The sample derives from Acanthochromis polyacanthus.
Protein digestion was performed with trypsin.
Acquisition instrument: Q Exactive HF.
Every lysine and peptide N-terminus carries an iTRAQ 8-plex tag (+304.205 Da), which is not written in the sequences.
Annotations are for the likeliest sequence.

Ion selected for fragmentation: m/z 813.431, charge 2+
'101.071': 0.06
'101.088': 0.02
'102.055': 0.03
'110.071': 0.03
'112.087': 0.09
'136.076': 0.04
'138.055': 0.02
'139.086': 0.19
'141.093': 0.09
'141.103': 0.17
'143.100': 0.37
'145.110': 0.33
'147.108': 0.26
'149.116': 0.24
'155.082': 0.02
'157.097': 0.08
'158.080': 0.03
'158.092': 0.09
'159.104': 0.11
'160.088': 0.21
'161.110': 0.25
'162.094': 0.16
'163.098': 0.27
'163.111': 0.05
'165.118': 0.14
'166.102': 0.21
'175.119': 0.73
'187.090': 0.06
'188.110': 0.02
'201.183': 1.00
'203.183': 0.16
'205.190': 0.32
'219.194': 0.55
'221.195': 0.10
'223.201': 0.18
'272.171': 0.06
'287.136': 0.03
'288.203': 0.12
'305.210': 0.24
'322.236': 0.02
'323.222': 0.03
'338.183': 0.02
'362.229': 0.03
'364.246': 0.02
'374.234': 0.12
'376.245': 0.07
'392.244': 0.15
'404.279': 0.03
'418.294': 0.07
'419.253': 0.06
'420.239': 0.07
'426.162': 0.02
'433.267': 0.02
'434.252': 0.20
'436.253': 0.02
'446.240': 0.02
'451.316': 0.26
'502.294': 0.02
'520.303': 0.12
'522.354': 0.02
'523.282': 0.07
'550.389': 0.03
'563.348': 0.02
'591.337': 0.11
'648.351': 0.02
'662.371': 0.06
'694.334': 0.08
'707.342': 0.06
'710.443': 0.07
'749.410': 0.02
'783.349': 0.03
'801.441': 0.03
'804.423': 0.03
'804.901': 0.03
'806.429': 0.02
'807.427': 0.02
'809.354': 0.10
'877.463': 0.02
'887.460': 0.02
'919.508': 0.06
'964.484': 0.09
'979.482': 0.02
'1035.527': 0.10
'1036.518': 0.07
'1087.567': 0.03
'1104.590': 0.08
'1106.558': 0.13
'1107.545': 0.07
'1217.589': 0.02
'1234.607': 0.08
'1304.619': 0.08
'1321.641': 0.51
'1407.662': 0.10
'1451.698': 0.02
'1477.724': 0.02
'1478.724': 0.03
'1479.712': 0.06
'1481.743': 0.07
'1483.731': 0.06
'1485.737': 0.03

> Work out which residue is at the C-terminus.
Arginine, R.

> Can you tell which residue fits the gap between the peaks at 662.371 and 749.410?
Observed difference: 87.039. Matching residue: serine (S). Residue mass: 87.032.

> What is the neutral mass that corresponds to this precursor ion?
1624.847 Da. Working: subtract the proton mass 1.00728 from the m/z, then multiply by 2.

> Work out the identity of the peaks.
imm. Q (101.071); imm. E (102.055); imm. R-NH3 (112.087); y1-NH3 (158.092); y1 (175.119); y2-NH3 (287.136); whole tag (305.210); a1 (364.246); b1 (392.244); y4 (446.240); b2-H2O (502.294); b2 (520.303); a3 (563.348); b3 (591.337); b4 (662.371); y6 (707.342); b5 (749.410); precursor-H2O^2+ (804.423); b6 (806.429); b6 isotope (807.427); y8 (877.463); b7 (919.508); y9 (964.484); y10 (1035.527); y11 (1106.558); y12-NH3 (1217.589); y12 (1234.607)

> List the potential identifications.
SQAASGIFNAAER, high, 99%

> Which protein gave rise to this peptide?
AP-1 complex subunit gamma (A0A3Q1F973), residues 409 to 421 (other genes whose proteins hold it: 2).